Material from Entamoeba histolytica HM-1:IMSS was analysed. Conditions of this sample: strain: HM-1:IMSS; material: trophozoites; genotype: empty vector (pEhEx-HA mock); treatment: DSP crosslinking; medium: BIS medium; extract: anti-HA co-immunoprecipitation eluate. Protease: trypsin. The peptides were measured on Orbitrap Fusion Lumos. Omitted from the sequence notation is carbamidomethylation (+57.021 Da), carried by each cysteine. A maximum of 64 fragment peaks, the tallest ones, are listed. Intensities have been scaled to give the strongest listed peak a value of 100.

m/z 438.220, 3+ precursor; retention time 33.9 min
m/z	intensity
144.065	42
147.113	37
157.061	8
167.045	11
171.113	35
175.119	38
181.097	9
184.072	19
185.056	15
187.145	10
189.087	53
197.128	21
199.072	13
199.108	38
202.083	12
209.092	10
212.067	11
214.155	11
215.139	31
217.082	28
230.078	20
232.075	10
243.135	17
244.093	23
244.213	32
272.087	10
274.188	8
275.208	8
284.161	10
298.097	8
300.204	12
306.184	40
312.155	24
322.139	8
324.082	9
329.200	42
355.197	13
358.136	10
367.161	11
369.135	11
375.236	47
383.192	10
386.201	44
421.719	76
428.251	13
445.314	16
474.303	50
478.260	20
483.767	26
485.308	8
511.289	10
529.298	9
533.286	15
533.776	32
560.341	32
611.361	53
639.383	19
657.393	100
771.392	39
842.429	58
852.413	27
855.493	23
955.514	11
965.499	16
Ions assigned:
- 175.12: y1
- 202.08: a2
- 212.07: b2-H2O
- 230.08: b2
- 274.19: y2
- 306.18: y5^2
- 358.14: b3
- 369.14: internal ACH
- 375.24: y3
- 386.20: y6^2
- 421.72: y7^2
- 474.30: y4
- 478.26: y8^2
- 533.29: y9-H2O^2
- 533.78: y9-NH3^2
- 611.36: y5
- 771.39: y6
- 842.43: y7
- 955.51: y8
Best candidate: NDQIACHVTVR
Assignment confidence: 0.99
Other candidates: none found
PTMs: only the fixed ones
Explained intensity: 39%
Order not shown by the fragments: N1-D2
Probably mixed in: DTIEPTPDGIKK (3+), giving y1 147.11, b2 217.08, y2 275.21, y4 445.31, y5 560.34, y6 657.39, y8 855.49